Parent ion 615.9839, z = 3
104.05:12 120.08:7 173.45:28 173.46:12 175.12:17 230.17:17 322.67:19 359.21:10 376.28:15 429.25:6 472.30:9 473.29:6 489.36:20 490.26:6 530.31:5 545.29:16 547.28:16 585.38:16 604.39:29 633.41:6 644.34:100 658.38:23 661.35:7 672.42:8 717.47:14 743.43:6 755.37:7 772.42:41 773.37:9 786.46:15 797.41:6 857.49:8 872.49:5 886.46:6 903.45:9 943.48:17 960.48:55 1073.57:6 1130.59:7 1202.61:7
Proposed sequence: [TMT6plex]-EWINMGLEPGSLDR
Estimated probability: 0.99
Alternatives: none in contention
PTMs: a TMT 6/10/11-plex tag on the N-terminus
Chemical formula: C78[13C]4H129N20[15N]O25S
Source protein: Dynein axonemal heavy chain 1 (DNAH1, Q9P2D7)
Precursor neutral mass: 1844.930 Da
Peak annotations:
104.05 12 imm M
120.08 7 ?
173.45 28 ?
173.46 12 ?
175.12 17 y1
230.17 17 tag ion
322.67 19 y6++
359.21 10 b1
376.28 15 ?
429.25 6 ?
472.30 9 ?
473.29 6 ?
489.36 20 ?
490.26 6 y4
530.31 5 ?
545.29 16 b2
547.28 16 y5
585.38 16 ?
604.39 29 ?
633.41 6 ?
644.34 100 y6
658.38 23 b3
661.35 7 ?
672.42 8 ?
717.47 14 ?
743.43 6 ?
755.37 7 y7-H2O
772.42 41 b4
773.37 9 y7
786.46 15 ?
797.41 6 ?
857.49 8 ?
872.49 5 ?
886.46 6 y8
903.45 9 b5
943.48 17 y9
960.48 55 b6
1073.57 6 b7
1130.59 7 ?
1202.61 7 b8

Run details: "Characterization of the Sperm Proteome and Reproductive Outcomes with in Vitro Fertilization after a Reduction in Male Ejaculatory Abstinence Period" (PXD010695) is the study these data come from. This sample is of Homo sapiens origin. Sample conditions: material: sperm from semen; clinical group: normal. Enzymatic digestion was performed using trypsin. For these measurements the instrument was Orbitrap Fusion and fragmentation was done by HCD.